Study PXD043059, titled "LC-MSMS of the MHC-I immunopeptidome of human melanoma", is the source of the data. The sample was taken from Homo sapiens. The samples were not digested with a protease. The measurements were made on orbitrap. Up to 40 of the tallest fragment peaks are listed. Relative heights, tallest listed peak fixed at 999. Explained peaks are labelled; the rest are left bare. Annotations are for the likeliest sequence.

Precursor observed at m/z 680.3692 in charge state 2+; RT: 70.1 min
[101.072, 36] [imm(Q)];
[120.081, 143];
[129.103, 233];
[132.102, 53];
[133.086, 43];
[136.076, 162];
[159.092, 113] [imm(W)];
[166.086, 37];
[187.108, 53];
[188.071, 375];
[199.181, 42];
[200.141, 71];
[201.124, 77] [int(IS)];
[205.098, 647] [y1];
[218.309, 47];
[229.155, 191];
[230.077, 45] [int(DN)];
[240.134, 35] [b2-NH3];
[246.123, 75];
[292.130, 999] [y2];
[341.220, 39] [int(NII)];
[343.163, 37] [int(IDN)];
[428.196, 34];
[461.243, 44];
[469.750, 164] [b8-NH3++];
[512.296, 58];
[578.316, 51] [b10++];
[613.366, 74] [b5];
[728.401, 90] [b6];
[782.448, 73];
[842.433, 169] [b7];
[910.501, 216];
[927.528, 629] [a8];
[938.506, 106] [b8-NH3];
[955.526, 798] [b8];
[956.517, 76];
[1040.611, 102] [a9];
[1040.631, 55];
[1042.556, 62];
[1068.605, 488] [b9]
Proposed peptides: {"KQKDIDNIISW": "99%"}
Precursor error: +3.3 ppm
Explained intensity: 69%
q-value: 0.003
Protein: SEC14-like protein 2 (SEC14L2, O76054)
Position in protein: 64-74
Organism: Homo sapiens
Precursor neutral mass: 1358.724 Da
Residues whose order the peaks leave open: K1-I5